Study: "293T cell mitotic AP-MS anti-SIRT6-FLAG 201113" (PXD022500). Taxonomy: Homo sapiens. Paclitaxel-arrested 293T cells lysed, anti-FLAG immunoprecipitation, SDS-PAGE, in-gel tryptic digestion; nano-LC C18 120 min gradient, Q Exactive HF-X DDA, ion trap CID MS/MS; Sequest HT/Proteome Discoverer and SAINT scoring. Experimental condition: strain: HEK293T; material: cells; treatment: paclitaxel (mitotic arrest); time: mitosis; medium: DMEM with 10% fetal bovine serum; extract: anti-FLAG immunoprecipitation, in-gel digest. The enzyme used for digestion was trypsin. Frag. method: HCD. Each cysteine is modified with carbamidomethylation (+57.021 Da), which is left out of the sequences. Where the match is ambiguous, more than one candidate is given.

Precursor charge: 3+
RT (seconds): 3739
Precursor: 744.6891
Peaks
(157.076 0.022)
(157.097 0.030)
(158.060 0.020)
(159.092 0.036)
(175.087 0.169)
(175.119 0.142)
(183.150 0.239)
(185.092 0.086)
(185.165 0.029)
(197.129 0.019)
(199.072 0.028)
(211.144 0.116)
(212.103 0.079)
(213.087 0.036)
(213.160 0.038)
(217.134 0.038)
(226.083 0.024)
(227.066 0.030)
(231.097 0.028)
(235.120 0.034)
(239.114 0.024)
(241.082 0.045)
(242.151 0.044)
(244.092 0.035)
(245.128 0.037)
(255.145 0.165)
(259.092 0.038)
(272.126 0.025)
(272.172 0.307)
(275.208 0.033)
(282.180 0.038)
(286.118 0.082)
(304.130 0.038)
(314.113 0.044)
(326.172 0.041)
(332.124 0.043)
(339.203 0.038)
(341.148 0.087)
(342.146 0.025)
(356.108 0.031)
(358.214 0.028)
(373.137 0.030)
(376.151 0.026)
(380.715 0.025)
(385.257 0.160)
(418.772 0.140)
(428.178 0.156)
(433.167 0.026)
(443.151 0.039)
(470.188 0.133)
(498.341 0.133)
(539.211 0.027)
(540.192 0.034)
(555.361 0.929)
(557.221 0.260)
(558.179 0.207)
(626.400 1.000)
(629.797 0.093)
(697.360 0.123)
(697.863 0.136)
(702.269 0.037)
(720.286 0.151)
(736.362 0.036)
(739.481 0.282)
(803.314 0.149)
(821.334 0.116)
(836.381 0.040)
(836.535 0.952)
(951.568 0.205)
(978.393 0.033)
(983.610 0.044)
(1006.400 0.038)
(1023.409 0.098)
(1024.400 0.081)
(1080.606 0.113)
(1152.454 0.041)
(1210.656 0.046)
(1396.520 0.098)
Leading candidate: SPNEEYTW[+15.9949]EEDPLAGIIPR
Confidence: fairly high
Could also be: none in contention
Formula: C99H146N24O35
Mass error: +3.2 ppm
Share of listed intensity explained: 83%
Bond coverage: 16 of 18
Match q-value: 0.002
Source protein: Kinesin-like protein KIF11 (KIF11, P52732)
Position in protein: 120-138
Organism: Homo sapiens
Precursor neutral mass: 2231.045 Da
Assignments: 626.400 y6, 836.535 y8, 555.361 y5, 272.172 y2, 739.481 y7, 557.221 b5, 183.150 int. PL-28, 951.568 y9, 255.145 y2-17, 385.257 y3, 428.178 b4, 720.286 b6, 175.119 y1, 418.772 y8^2, 697.863 y12-18^2 iso1, 470.188 int. PNEE, 498.341 y4, 697.360 y12-18^2, 211.144 int. PL, 821.334 b7, 1080.606 y10, 1023.409 b8, 1396.520 b11, 341.148 int. PNE, 185.092 b2, 286.118 int. TW[+15.9949]-18, 212.103 int. PN, 241.082 int. EE-18, 242.151 int. LAG, 314.113 int. W[+15.9949]E-18, 332.124 int. W[+15.9949]E, 1152.454 b9, 326.172 int. DPL, 339.203 int. PLAG, 259.092 int. EE, 282.180 int. PLA, 304.130 int. TW[+15.9949], 702.269 b6-18, 213.087 int. DP, 159.092 imm W, 244.092 int. NE, 540.192 b5-17, 157.097 a2, 373.137 int. NEE, 231.097 int. EE-28, 539.211 b5-18, 226.083 int. NE-18